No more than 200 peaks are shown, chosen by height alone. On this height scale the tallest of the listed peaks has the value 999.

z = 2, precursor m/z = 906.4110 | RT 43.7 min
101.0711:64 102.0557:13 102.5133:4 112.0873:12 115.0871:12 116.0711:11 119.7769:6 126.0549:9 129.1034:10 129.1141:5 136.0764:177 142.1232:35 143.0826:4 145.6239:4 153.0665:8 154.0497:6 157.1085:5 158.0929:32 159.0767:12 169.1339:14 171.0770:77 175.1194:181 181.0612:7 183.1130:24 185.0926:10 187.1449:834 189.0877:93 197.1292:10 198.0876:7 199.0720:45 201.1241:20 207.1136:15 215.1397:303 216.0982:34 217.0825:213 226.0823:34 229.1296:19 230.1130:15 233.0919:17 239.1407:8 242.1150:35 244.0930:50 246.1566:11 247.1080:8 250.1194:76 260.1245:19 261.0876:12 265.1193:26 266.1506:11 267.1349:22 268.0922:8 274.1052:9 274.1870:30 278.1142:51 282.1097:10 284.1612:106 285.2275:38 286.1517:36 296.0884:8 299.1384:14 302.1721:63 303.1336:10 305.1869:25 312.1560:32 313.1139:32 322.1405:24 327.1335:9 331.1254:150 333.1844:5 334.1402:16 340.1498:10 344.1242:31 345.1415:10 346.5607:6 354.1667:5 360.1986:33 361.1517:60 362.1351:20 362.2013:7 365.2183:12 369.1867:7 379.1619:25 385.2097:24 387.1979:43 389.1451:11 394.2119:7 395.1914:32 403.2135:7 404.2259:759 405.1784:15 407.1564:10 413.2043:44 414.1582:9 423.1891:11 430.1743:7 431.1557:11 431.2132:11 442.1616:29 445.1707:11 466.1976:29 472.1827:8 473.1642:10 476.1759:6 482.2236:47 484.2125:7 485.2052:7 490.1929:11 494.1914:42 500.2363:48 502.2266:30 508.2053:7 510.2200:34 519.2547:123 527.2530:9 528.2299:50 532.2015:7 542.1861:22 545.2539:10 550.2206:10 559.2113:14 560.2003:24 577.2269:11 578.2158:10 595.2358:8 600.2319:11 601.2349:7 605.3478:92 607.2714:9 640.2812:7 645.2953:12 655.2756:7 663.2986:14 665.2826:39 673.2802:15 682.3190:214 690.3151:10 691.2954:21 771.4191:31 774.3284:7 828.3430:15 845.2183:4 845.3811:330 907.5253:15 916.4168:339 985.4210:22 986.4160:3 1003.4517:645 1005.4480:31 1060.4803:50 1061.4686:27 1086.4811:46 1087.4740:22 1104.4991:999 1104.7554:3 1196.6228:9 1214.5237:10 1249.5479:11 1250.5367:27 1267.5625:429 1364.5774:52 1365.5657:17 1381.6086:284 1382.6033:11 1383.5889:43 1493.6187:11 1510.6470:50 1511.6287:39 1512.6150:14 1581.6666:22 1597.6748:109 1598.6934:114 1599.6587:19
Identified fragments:
175.1194	y1 +R
246.1566	y2 +A
404.2259	y4 +TG
519.2547	y5 +D
682.3190	y6 +Y
845.3811	y7 +Y
916.4168	y8 +A
1003.4517	y9 +S
502.2266	y9^2
1104.4991	y10 +T
1267.5625	y11 +Y
1381.6086	y12 +N
1510.6470	y13 +E
1597.6748	y14 +S
215.1397	b2 +TL
302.1721	b3 +S
431.2132	b4 +E
545.2539	b5 +N
157.1085	y1-H2O
158.0929	y1-NH3
229.1296	y2-NH3
286.1517	y3-NH3
387.1979	y4-NH3
1086.4811	y10-H2O
1249.5479	y11-H2O
1250.5367	y11-NH3
1364.5774	y12-NH3
1493.6187	y13-NH3
197.1292	b2-H2O
284.1612	b3-H2O
413.2043	b4-H2O
527.2530	b5-H2O
528.2299	b5-NH3
690.3151	b6-H2O
187.1449	a2
159.0767	int. SA
171.0770	int. TS-H2O
183.1130	int. LS-H2O
189.0877	int. TS
199.0720	int. SE-H2O
201.1241	int. LS
216.0982	int. EN-CO
217.0825	int. SE
226.0823	int. EN-H2O
230.1130	int. TGA
242.1150	int. TSA-H2O
244.0930	int. EN
247.1080	int. YT-H2O
250.1194	int. NY-CO
260.1245	int. TSA
265.1193	int. YT
274.1052	int. DTG
278.1142	int. NY
299.1384	int. YY-CO
313.1139	int. SEN-H2O
322.1405	int. SAY
327.1335	int. YY
331.1254	int. SEN
345.1415	int. DTGA
361.1517	int. NYT-H2O
379.1619	int. NYT
389.1451	int. ENY-H2O
407.1564	int. ENY
423.1891	int. YTSA
442.1616	int. YYD
466.1976	int. NYTS
485.2052	int. SAYY
494.1914	int. SENY
508.2053	int. ENYT
102.0557	imm(E)
112.0873	imm(R-NH3)
129.1141	imm(R)
136.0764	imm(Y)
1382.6033	y12 13C
Proposed sequence: TLSENYTSAYYDTGAR
Conf.: 0.99
Molecular formula: C78H114N20O30
Mass error: +3.6 ppm
Explained intensity: 81%
Bond coverage: 13 of 15
Order taken from the database: T1-L2, T13-G14

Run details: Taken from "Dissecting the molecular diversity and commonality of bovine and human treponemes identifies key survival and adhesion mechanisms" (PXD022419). Sample conditions: material: cell pellet. Enzyme: trypsin. Instrument for these spectra: Q Exactive.